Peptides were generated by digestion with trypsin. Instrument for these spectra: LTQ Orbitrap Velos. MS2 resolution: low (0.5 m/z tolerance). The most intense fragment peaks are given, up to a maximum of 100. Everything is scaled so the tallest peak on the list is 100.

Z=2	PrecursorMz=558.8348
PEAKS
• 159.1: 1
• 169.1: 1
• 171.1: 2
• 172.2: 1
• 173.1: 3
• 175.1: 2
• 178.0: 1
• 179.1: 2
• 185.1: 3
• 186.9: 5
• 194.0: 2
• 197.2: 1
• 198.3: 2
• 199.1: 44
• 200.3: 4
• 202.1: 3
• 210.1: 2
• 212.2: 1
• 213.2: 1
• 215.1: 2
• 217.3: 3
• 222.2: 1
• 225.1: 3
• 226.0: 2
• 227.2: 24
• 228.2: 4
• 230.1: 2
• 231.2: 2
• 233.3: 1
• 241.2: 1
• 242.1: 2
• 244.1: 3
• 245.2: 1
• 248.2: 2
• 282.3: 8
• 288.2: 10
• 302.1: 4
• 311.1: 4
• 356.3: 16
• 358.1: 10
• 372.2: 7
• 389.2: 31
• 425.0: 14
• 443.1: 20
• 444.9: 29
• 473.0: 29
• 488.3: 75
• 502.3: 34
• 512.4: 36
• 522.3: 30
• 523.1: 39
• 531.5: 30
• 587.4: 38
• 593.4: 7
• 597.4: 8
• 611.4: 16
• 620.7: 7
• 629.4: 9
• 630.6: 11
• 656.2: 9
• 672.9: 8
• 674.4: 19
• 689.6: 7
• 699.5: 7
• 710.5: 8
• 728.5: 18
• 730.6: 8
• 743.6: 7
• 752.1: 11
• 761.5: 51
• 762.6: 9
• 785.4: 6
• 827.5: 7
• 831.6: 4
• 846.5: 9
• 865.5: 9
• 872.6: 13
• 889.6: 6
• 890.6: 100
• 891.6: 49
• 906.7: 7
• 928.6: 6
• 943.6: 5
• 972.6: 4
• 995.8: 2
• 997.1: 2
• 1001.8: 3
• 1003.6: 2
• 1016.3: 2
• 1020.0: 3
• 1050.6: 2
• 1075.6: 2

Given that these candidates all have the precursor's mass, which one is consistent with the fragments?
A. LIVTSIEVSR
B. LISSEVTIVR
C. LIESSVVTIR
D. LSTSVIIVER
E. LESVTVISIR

C (LIESSVVTIR). The matched b and y ions number 6 for A, 9 for B, 15 for C, 8 for D and 7 for E.

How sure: firm, 99%
Interpreted peaks:
y(1)	175.1
a(2)	199.1
b(2)	227.2
y(2)	288.2
b(3)	356.3
y(3)	389.2
y(4)	488.3
y(9)^2+	502.3
b(5)-H2O	512.4
y(5)	587.4
b(6)-H2O	611.4
b(6)	629.4
y(6)	674.4
b(7)-H2O	710.5
b(7)	728.5
y(7)	761.5
y(7) M+1	762.6
y(8)-H2O	872.6
y(8)	890.6
y(8) M+1	891.6
y(9)	1003.6